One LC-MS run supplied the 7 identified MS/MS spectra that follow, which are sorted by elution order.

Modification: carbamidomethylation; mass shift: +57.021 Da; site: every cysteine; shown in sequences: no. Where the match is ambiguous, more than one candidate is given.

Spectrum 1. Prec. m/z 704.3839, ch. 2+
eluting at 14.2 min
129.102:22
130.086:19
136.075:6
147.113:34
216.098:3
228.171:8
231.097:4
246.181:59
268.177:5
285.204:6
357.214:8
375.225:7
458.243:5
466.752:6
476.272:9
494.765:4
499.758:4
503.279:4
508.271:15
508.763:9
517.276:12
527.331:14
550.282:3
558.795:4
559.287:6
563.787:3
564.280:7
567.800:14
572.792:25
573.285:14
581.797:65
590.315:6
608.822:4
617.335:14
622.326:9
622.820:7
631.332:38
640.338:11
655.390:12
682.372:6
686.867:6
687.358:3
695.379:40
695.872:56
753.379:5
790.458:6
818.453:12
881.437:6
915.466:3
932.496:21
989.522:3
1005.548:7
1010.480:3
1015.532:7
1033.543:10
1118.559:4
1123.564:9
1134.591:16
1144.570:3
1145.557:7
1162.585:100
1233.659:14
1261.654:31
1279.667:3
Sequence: KRIEQYNTEVK
Confidence: confident, 99%
Other possibilities: n/a
Fragment ions:
129.102:22 "y1-H2O"
130.086:19 "y1-NH3"
136.075:6 "Imm-Y"
147.113:34 "y1"
216.098:3 "int NT"
228.171:8 "y2-H2O"
231.097:4 "int TE"
246.181:59 "y2"
268.177:5 "b2-NH3"
285.204:6 "b2"
357.214:8 "y3-H2O"
375.225:7 "y3"
458.243:5 "b7-NH3(2+)"
466.752:6 "b7(2+)"
476.272:9 "y4"
494.765:4 "unassigned"
499.758:4 "unassigned"
503.279:4 "unassigned"
508.271:15 "b8-H2O(2+)"
508.763:9 "b8-NH3(2+)"
517.276:12 "b8(2+)"
527.331:14 "b4"
550.282:3 "unassigned"
558.795:4 "unassigned"
559.287:6 "unassigned"
563.787:3 "unassigned"
564.280:7 "unassigned"
567.800:14 "unassigned"
572.792:25 "b9-H2O(2+)"
573.285:14 "y5-NH3"
581.797:65 "b9(2+)"
590.315:6 "y5"
608.822:4 "unassigned"
617.335:14 "unassigned"
622.326:9 "b10-H2O(2+)"
622.820:7 "b10-NH3(2+)"
631.332:38 "b10(2+)"
640.338:11 "y10(2+)"
655.390:12 "b5"
682.372:6 "unassigned"
686.867:6 "unassigned"
687.358:3 "unassigned"
695.379:40 "precursor-H2O(2+)"
695.872:56 "precursor-NH3(2+)"
753.379:5 "y6"
790.458:6 "a6"
818.453:12 "b6"
881.437:6 "y7"
915.466:3 "b7-NH3"
932.496:21 "b7"
989.522:3 "unassigned"
1005.548:7 "a8"
1010.480:3 "y8"
1015.532:7 "b8-H2O"
1033.543:10 "b8"
1118.559:4 "unassigned"
1123.564:9 "y9"
1134.591:16 "a9"
1144.570:3 "b9-H2O"
1145.557:7 "b9-NH3"
1162.585:100 "b9"
1233.659:14 "a10"
1261.654:31 "b10"
1279.667:3 "y10"

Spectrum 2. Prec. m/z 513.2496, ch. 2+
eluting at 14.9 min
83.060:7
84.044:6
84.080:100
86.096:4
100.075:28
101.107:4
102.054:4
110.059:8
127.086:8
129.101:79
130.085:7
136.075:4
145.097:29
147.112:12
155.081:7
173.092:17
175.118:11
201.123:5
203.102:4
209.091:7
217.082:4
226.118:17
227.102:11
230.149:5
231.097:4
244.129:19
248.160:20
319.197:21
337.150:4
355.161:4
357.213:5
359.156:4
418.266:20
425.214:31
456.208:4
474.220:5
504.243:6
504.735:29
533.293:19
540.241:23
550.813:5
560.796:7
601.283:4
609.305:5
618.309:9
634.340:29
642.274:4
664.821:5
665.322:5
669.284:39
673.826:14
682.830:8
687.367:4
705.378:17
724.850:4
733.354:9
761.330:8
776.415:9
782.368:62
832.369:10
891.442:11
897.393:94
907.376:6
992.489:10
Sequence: KDIEDSYR
Confidence: confident, 99%
Other possibilities: n/a
Fragment ions:
83.060:7 "unassigned"
84.044:6 "Imm-E-H2O"
84.080:100 "Imm-K-NH3"
86.096:4 "Imm-L/I"
100.075:28 "unassigned"
101.107:4 "a1"
102.054:4 "Imm-E"
110.059:8 "unassigned"
127.086:8 "unassigned"
129.101:79 "unassigned"
130.085:7 "unassigned"
136.075:4 "Imm-Y"
145.097:29 "unassigned"
147.112:12 "unassigned"
155.081:7 "unassigned"
173.092:17 "unassigned"
175.118:11 "y1"
201.123:5 "unassigned"
203.102:4 "unassigned"
209.091:7 "unassigned"
217.082:4 "unassigned"
226.118:17 "b2-H2O"
227.102:11 "b2-NH3"
230.149:5 "unassigned"
231.097:4 "unassigned"
244.129:19 "b2"
248.160:20 "unassigned"
319.197:21 "unassigned"
337.150:4 "unassigned"
355.161:4 "unassigned"
357.213:5 "b3"
359.156:4 "unassigned"
418.266:20 "unassigned"
425.214:31 "y3"
456.208:4 "unassigned"
474.220:5 "unassigned"
504.243:6 "precursor-H2O(2+)"
504.735:29 "precursor-NH3(2+)"
533.293:19 "unassigned"
540.241:23 "y4"
550.813:5 "unassigned"
560.796:7 "unassigned"
601.283:4 "b5"
609.305:5 "unassigned"
618.309:9 "unassigned"
634.340:29 "unassigned"
642.274:4 "unassigned"
664.821:5 "unassigned"
665.322:5 "unassigned"
669.284:39 "y5"
673.826:14 "unassigned"
682.830:8 "unassigned"
687.367:4 "unassigned"
705.378:17 "unassigned"
724.850:4 "unassigned"
733.354:9 "unassigned"
761.330:8 "unassigned"
776.415:9 "unassigned"
782.368:62 "y6"
832.369:10 "unassigned"
891.442:11 "unassigned"
897.393:94 "y7"
907.376:6 "unassigned"
992.489:10 "unassigned"

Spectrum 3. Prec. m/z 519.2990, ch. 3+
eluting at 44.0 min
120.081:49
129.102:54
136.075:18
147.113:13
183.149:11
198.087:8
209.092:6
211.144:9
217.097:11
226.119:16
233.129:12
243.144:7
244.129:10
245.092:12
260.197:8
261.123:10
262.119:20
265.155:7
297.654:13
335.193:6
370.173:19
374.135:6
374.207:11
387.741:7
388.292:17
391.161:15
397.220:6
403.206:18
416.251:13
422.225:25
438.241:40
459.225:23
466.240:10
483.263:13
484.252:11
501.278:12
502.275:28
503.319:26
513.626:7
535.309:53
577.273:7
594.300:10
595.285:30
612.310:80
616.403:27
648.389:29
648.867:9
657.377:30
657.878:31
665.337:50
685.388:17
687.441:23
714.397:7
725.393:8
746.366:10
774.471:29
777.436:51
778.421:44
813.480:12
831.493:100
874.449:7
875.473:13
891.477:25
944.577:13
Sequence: KNPGSQIGSAIDKLK
Confidence: confident, 99%
Other possibilities: n/a
Fragment ions:
120.081:49 "unassigned"
129.102:54 "y1-H2O"
136.075:18 "unassigned"
147.113:13 "y1"
183.149:11 "unassigned"
198.087:8 "unassigned"
209.092:6 "unassigned"
211.144:9 "unassigned"
217.097:11 "unassigned"
226.119:16 "b2-NH3"
233.129:12 "unassigned"
243.144:7 "b2"
244.129:10 "int DK"
245.092:12 "unassigned"
260.197:8 "y2"
261.123:10 "unassigned"
262.119:20 "unassigned"
265.155:7 "unassigned"
297.654:13 "b6-H2O(2+)"
335.193:6 "unassigned"
370.173:19 "int PGSQ"
374.135:6 "unassigned"
374.207:11 "unassigned"
387.741:7 "y7(2+)"
388.292:17 "y3"
391.161:15 "unassigned"
397.220:6 "b4"
403.206:18 "unassigned"
416.251:13 "y8(2+)"
422.225:25 "unassigned"
438.241:40 "unassigned"
459.225:23 "unassigned"
466.240:10 "b5-H2O"
483.263:13 "unassigned"
484.252:11 "b5"
501.278:12 "unassigned"
502.275:28 "unassigned"
503.319:26 "y4"
513.626:7 "precursor-NH3(3+)"
535.309:53 "unassigned"
577.273:7 "unassigned"
594.300:10 "b6-H2O"
595.285:30 "b6-NH3"
612.310:80 "b6"
616.403:27 "y5"
648.389:29 "unassigned"
648.867:9 "y13-NH3(2+)"
657.377:30 "y13(2+)"
657.878:31 "y13(2+) iso1"
665.337:50 "unassigned"
685.388:17 "unassigned"
687.441:23 "y6"
714.397:7 "y14(2+)"
725.393:8 "b7"
746.366:10 "unassigned"
774.471:29 "y7"
777.436:51 "unassigned"
778.421:44 "unassigned"
813.480:12 "y8-H2O"
831.493:100 "y8"
874.449:7 "unassigned"
875.473:13 "unassigned"
891.477:25 "unassigned"
944.577:13 "y9"
Probably co-isolated: FNEIISSTK, 2+, precursor 519.78. Ions: b2 262.119, y3 335.193, b3 391.161, y4 422.225, y5 535.309, y6 648.389, y7 777.436, y8 891.477

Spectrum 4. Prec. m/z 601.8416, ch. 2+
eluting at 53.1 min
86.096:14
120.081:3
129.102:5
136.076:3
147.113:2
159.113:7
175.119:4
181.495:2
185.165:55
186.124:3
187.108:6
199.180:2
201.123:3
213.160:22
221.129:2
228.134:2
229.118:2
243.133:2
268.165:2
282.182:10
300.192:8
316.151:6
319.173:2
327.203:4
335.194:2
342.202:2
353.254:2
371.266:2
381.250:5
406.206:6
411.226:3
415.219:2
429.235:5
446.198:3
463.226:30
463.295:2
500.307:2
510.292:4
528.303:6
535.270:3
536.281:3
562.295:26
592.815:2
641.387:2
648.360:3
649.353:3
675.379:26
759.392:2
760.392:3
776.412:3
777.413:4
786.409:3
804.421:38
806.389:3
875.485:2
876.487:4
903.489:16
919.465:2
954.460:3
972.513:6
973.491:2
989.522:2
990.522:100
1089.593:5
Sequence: IVSVELVGSGSR
Confidence: confident, 99%
Other possibilities: n/a
Fragment ions:
86.096:14 "Imm-L/I"
120.081:3 "unassigned"
129.102:5 "unassigned"
136.076:3 "unassigned"
147.113:2 "unassigned"
159.113:7 "int VS-CO"
175.119:4 "y1"
181.495:2 "unassigned"
185.165:55 "a2"
186.124:3 "unassigned"
187.108:6 "int VS"
199.180:2 "unassigned"
201.123:3 "int VE-CO"
213.160:22 "b2"
221.129:2 "unassigned"
228.134:2 "unassigned"
229.118:2 "int VE"
243.133:2 "int EL"
268.165:2 "unassigned"
282.182:10 "b3-H2O"
300.192:8 "b3"
316.151:6 "int SVE"
319.173:2 "y3"
327.203:4 "unassigned"
335.194:2 "unassigned"
342.202:2 "int VEL"
353.254:2 "unassigned"
371.266:2 "unassigned"
381.250:5 "b4-H2O"
406.206:6 "y4"
411.226:3 "unassigned"
415.219:2 "int VSVE"
429.235:5 "int SVEL"
446.198:3 "y5-NH3"
463.226:30 "y5"
463.295:2 "unassigned"
500.307:2 "a5"
510.292:4 "b5-H2O"
528.303:6 "b5"
535.270:3 "unassigned"
536.281:3 "unassigned"
562.295:26 "y6"
592.815:2 "unassigned"
641.387:2 "b6"
648.360:3 "unassigned"
649.353:3 "unassigned"
675.379:26 "y7"
759.392:2 "unassigned"
760.392:3 "unassigned"
776.412:3 "unassigned"
777.413:4 "unassigned"
786.409:3 "y8-H2O"
804.421:38 "y8"
806.389:3 "unassigned"
875.485:2 "unassigned"
876.487:4 "unassigned"
903.489:16 "y9"
919.465:2 "unassigned"
954.460:3 "unassigned"
972.513:6 "y10-H2O"
973.491:2 "y10-NH3"
989.522:2 "unassigned"
990.522:100 "y10"
1089.593:5 "y11"

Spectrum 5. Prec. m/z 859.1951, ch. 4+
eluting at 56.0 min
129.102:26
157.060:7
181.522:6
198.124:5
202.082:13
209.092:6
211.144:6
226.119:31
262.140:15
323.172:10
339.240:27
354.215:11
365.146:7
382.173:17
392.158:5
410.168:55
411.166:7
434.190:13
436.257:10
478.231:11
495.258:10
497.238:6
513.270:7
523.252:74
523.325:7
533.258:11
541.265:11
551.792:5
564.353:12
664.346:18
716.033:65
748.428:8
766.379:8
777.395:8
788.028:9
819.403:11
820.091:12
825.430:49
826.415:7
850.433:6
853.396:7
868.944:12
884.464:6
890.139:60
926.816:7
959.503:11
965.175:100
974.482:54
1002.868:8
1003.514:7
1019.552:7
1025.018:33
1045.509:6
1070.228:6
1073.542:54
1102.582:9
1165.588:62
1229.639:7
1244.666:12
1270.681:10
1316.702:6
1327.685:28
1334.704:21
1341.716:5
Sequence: EPSNLPQPLKPSPPSQSPPQPQKPSSAVVGDDK
Confidence: fairly confident, 90%
Other possibilities: n/a
Fragment ions:
129.102:26 "y1-H2O"
157.060:7 "unassigned"
181.522:6 "unassigned"
198.124:5 "int PQ-CO"
202.082:13 "int SN"
209.092:6 "b2-H2O"
211.144:6 "int LP"
226.119:31 "int PQ"
262.140:15 "y2"
323.172:10 "int PQP"
339.240:27 "int PLK"
354.215:11 "int PQK"
365.146:7 "unassigned"
382.173:17 "unassigned"
392.158:5 "unassigned"
410.168:55 "b4-H2O"
411.166:7 "unassigned"
434.190:13 "y4"
436.257:10 "int LPQP"
478.231:11 "unassigned"
495.258:10 "unassigned"
497.238:6 "int PPSQS"
513.270:7 "a5"
523.252:74 "b5-H2O"
523.325:7 "int PLKPS"
533.258:11 "y5"
541.265:11 "b5"
551.792:5 "y11(2+)"
564.353:12 "int PQPLK"
664.346:18 "y13(2+)"
716.033:65 "y21(3+)"
748.428:8 "unassigned"
766.379:8 "b7"
777.395:8 "y23(3+)"
788.028:9 "unassigned"
819.403:11 "unassigned"
820.091:12 "y24(3+)"
825.430:49 "y16(2+)"
826.415:7 "unassigned"
850.433:6 "unassigned"
853.396:7 "unassigned"
868.944:12 "y17(2+)"
884.464:6 "unassigned"
890.139:60 "y26(3+)"
926.816:7 "unassigned"
959.503:11 "unassigned"
965.175:100 "y28(3+)"
974.482:54 "y10"
1002.868:8 "y29(3+)"
1003.514:7 "unassigned"
1019.552:7 "unassigned"
1025.018:33 "y20(2+)"
1045.509:6 "unassigned"
1070.228:6 "unassigned"
1073.542:54 "y21(2+)"
1102.582:9 "y11"
1165.588:62 "y23(2+)"
1229.639:7 "y24(2+)"
1244.666:12 "unassigned"
1270.681:10 "b12-H2O"
1316.702:6 "unassigned"
1327.685:28 "y13"
1334.704:21 "y26(2+)"
1341.716:5 "unassigned"

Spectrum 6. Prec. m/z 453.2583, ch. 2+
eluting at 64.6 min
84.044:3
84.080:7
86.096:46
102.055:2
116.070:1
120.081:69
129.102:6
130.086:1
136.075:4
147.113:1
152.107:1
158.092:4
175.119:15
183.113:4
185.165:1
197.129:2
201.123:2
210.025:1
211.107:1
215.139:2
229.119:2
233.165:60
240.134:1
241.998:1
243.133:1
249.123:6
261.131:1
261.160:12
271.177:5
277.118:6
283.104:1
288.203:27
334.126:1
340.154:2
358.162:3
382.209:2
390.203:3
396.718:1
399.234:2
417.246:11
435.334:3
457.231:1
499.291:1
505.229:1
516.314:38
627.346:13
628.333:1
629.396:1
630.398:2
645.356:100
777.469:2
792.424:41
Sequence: LFEVEIR
Confidence: confident, 99%
Other possibilities: n/a
Fragment ions:
84.044:3 "Imm-E-H2O"
84.080:7 "unassigned"
86.096:46 "Imm-L/I"
102.055:2 "Imm-E"
116.070:1 "unassigned"
120.081:69 "Imm-F"
129.102:6 "unassigned"
130.086:1 "unassigned"
136.075:4 "unassigned"
147.113:1 "unassigned"
152.107:1 "unassigned"
158.092:4 "y1-NH3"
175.119:15 "y1"
183.113:4 "unassigned"
185.165:1 "unassigned"
197.129:2 "unassigned"
201.123:2 "int EV-CO"
210.025:1 "unassigned"
211.107:1 "int EV-H2O"
215.139:2 "int EI-CO"
229.119:2 "int EV"
233.165:60 "a2"
240.134:1 "unassigned"
241.998:1 "unassigned"
243.133:1 "int EI"
249.123:6 "int FE-CO"
261.131:1 "unassigned"
261.160:12 "b2"
271.177:5 "y2-NH3"
277.118:6 "int FE"
283.104:1 "unassigned"
288.203:27 "y2"
334.126:1 "unassigned"
340.154:2 "unassigned"
358.162:3 "int EVE"
382.209:2 "unassigned"
390.203:3 "b3"
396.718:1 "y6(2+)"
399.234:2 "y3-H2O"
417.246:11 "y3"
435.334:3 "unassigned"
457.231:1 "unassigned"
499.291:1 "y4-NH3"
505.229:1 "int FEVE"
516.314:38 "y4"
627.346:13 "y5-H2O"
628.333:1 "y5-NH3"
629.396:1 "unassigned"
630.398:2 "unassigned"
645.356:100 "y5"
777.469:2 "unassigned"
792.424:41 "y6"

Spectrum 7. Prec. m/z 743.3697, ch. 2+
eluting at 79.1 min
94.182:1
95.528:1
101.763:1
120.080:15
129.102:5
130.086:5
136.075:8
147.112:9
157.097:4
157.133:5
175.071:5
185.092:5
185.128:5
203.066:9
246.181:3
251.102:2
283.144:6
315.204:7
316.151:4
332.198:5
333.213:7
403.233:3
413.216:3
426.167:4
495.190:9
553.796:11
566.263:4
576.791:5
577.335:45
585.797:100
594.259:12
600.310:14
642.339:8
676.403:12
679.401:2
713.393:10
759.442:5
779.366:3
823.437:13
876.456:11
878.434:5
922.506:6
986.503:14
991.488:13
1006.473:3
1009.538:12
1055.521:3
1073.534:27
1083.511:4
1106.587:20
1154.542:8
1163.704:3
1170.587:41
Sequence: SDLPSYM(+15.99)VPFSVK
Confidence: confident, 99%
Other possibilities: n/a
Fragment ions:
94.182:1 "unassigned"
95.528:1 "unassigned"
101.763:1 "unassigned"
120.080:15 "Imm-F"
129.102:5 "y1-H2O"
130.086:5 "y1-NH3"
136.075:8 "Imm-Y"
147.112:9 "y1"
157.097:4 "int PS-CO"
157.133:5 "unassigned"
175.071:5 "a2"
185.092:5 "int PS"
185.128:5 "unassigned"
203.066:9 "b2"
246.181:3 "y2"
251.102:2 "int SY"
283.144:6 "unassigned"
315.204:7 "y3-H2O"
316.151:4 "b3"
332.198:5 "unassigned"
333.213:7 "y3"
403.233:3 "unassigned"
413.216:3 "unassigned"
426.167:4 "unassigned"
495.190:9 "int PSYM(+15.99)"
553.796:11 "y10-CH4SO(2+)"
566.263:4 "unassigned"
576.791:5 "y10-H2O(2+)"
577.335:45 "y5"
585.797:100 "y10(2+)"
594.259:12 "int PSYM(+15.99)V"
600.310:14 "unassigned"
642.339:8 "y11(2+)"
676.403:12 "y6"
679.401:2 "unassigned"
713.393:10 "unassigned"
759.442:5 "y7-CH4SO"
779.366:3 "unassigned"
823.437:13 "y7"
876.456:11 "unassigned"
878.434:5 "unassigned"
922.506:6 "y8-CH4SO"
986.503:14 "y8"
991.488:13 "unassigned"
1006.473:3 "unassigned"
1009.538:12 "y9-CH4SO"
1055.521:3 "y9-H2O"
1073.534:27 "y9"
1083.511:4 "unassigned"
1106.587:20 "y10-CH4SO"
1154.542:8 "unassigned"
1163.704:3 "unassigned"
1170.587:41 "y10"

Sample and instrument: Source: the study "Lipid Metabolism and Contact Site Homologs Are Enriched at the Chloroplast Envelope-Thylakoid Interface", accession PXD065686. The sample material stems from Lathyrus oleraceus. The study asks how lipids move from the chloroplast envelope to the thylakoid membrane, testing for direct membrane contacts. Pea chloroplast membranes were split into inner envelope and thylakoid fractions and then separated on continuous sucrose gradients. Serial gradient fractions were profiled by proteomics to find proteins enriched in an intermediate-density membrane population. Conditions of this sample: material: chloroplast membrane fraction; extract: sucrose gradient membrane fraction, in-gel tryptic digest. Digestion: trypsin. The mass spectrometer was Orbitrap Eclipse.